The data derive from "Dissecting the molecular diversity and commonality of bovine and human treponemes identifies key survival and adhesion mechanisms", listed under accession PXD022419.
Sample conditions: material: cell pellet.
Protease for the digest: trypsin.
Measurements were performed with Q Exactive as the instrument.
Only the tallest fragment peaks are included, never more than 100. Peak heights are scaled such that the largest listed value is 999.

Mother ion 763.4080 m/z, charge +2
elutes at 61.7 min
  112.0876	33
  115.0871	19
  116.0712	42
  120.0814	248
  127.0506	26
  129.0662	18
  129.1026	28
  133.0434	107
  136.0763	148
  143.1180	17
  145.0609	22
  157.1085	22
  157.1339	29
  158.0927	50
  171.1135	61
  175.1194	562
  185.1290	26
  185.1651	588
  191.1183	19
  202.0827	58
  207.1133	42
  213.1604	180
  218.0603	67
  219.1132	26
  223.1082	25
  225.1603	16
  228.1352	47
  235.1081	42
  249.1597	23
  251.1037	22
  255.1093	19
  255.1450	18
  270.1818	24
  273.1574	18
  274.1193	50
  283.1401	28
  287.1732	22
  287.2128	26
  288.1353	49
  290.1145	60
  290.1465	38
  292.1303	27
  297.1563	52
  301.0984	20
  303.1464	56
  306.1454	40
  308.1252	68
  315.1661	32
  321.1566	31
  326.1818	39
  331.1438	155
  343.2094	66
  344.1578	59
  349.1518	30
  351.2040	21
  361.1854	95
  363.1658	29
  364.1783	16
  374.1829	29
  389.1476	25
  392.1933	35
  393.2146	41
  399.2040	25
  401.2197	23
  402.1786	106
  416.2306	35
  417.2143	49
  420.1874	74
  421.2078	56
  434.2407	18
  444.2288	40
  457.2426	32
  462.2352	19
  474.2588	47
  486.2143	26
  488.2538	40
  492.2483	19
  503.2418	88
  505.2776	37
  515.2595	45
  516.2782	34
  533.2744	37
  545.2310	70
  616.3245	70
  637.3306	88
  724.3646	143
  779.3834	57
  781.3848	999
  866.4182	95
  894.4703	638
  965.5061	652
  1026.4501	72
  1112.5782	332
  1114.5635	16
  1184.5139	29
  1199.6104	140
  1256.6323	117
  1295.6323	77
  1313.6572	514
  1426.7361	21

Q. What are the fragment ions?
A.
y1: 175.1194
y2: 290.1465
y3: 361.1854
y5: 637.3306
y6: 724.3646
y7: 781.3848
y8: 894.4703
y9: 965.5061
y10: 1112.5782
y11: 1199.6104
y12: 1256.6323
y13: 1313.6572
y14: 1426.7361
b2: 213.1604
b3: 270.1818
y1-18: 157.1085
y1-17: 158.0927
y3-17: 344.1578
y4-17: 457.2426
y13-18: 1295.6323
a2: 185.1651
int. GS-18: 127.0506
int. LG-28: 143.1180
int. GS: 145.0609
int. AI-28: 157.1339
int. LG: 171.1135
int. AI: 185.1290
int. FA-28: 191.1183
int. GGS: 202.0827
int. SF-28: 207.1133
int. FA: 219.1132
int. SY-28: 223.1082
int. LGG: 228.1352
int. SF: 235.1081
int. SY: 251.1037
int. GSF-18: 274.1193
int. SFA-18: 288.1353
int. GSY-18: 290.1145
int. GSF: 292.1303
int. SFA: 306.1454
int. GSY: 308.1252
int. LGGS: 315.1661
int. GGSF: 349.1518
int. GSFA: 363.1658
int. IGSY: 421.2078
Imm-R-17: 112.0876
Imm-F: 120.0814
Imm-Y: 136.0763

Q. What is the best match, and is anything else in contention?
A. VLGGSFAIGSYIADR (99%)
Likely co-fragmented peptide: C(+57.02)GLLDC(+57.02)VEC(+57.02)GTC(+57.02)SYIC(+57.02)PAR/3 at m/z 764.32, with b2 218.0603, b3 331.1438, y3 343.2094, b4 444.2288, y4 503.2418, y5 616.3245, y6 779.3834, y7 866.4182, y8 1026.4501, y10 1184.5139